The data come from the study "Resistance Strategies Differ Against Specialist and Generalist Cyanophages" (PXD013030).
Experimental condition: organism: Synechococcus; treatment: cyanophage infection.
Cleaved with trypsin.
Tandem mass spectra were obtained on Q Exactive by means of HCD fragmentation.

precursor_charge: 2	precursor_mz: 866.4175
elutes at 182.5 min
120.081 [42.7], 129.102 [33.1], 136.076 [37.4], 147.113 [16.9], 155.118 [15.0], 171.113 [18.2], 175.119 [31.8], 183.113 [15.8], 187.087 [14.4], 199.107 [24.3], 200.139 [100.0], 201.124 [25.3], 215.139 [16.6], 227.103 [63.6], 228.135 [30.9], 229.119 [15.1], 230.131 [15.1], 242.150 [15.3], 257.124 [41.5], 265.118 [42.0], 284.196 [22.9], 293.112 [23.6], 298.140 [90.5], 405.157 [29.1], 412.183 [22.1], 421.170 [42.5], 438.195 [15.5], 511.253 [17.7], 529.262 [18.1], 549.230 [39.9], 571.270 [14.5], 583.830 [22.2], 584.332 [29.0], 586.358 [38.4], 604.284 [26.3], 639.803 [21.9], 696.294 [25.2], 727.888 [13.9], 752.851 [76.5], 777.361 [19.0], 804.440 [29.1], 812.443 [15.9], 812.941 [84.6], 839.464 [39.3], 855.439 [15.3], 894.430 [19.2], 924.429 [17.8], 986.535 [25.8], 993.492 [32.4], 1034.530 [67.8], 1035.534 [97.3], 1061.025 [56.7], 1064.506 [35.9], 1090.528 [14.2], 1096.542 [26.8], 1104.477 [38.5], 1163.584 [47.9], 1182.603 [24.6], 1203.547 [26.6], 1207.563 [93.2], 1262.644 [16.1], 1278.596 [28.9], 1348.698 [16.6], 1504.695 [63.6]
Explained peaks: {"120.081": "immonium F", "129.102": "y1-H2O", "147.113": "y1", "200.139": "a2", "228.135": "b2", "298.140": "internal-PEA", "604.284": "y10++", "639.803": "y11++", "752.851": "y13++", "777.361": "y7", "924.429": "y8", "1207.563": "y10", "1278.596": "y11", "1504.695": "y13"}
Call: NIPEAPWFTVEADDK
ID confidence: very likely, 85%
Other candidates: none found
Mods: none; Precursor error: +3.0 ppm; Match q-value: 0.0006; Neutral mass: 1730.820 Da